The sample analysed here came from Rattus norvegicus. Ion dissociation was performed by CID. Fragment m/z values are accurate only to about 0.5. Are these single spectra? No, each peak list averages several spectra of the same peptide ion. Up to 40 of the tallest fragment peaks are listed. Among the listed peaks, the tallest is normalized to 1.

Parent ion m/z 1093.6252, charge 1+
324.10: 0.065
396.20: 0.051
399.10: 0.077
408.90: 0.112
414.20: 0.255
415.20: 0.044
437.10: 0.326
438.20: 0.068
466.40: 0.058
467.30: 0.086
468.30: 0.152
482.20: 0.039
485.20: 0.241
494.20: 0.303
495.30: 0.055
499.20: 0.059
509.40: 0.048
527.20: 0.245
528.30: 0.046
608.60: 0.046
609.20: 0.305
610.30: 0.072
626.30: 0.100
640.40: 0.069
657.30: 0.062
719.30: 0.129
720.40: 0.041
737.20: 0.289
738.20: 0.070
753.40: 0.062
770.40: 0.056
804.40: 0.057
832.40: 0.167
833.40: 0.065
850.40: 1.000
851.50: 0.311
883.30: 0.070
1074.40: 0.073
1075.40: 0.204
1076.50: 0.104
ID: Q(-17.03)VLLGDQIPK
Chance of being right: 99%
Mods: cyclisation to pyroglutamate on Q1
Monoisotopic mass: 1092.6179 Da
Bond coverage: 5 of 9
Fragment ions:
437.10: b4
438.20: b4 iso1
467.30: y4-H2O
485.20: y4
494.20: b5
495.30: b5 iso1
609.20: b6
610.30: b6 iso1
719.30: b7-H2O
720.40: b7-H2O iso1
737.20: b7
738.20: b7 iso1
832.40: b8-H2O
833.40: b8-H2O iso1
850.40: b8
851.50: b8 iso1